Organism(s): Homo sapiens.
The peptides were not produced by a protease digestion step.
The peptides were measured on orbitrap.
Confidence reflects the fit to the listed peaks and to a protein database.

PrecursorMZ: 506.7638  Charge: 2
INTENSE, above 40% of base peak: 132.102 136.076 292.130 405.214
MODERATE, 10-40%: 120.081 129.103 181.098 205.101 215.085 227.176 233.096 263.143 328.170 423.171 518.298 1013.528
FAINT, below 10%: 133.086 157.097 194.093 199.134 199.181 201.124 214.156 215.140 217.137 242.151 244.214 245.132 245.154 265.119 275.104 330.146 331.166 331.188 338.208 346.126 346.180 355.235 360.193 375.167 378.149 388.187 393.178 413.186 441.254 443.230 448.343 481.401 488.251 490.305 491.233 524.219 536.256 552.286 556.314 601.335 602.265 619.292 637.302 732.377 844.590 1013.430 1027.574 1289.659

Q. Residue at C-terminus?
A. Leucine or isoleucine, symbol L/I.

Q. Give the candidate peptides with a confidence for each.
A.
1) YQIIMTMI (prob. 99%)

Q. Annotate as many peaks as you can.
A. {"132.10": "y1", "263.14": "y2", "292.13": "b2", "405.21": "b3", "518.30": "b4", "245.13": "y2-H2O", "346.18": "y3-H2O", "275.10": "b2-NH3", "388.19": "b3-NH3", "732.38": "b6-H2O", "490.31": "a4", "199.18": "int(II-CO)", "205.10": "int(MT-CO)", "214.16": "int(QI-CO)", "215.09": "int(MT-H2O)", "227.18": "int(II)", "233.10": "int(MT)", "242.15": "int(QI)", "355.24": "int(QII)", "136.08": "imm(Y)"}

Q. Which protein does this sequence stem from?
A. Acyl-CoA 6-desaturase (FADS2, O95864), residues 281 to 288.

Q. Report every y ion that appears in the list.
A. y1 and y2.

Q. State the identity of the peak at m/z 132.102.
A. Identity of m/z 132.102: y1 - the last residue (I), charge 1+.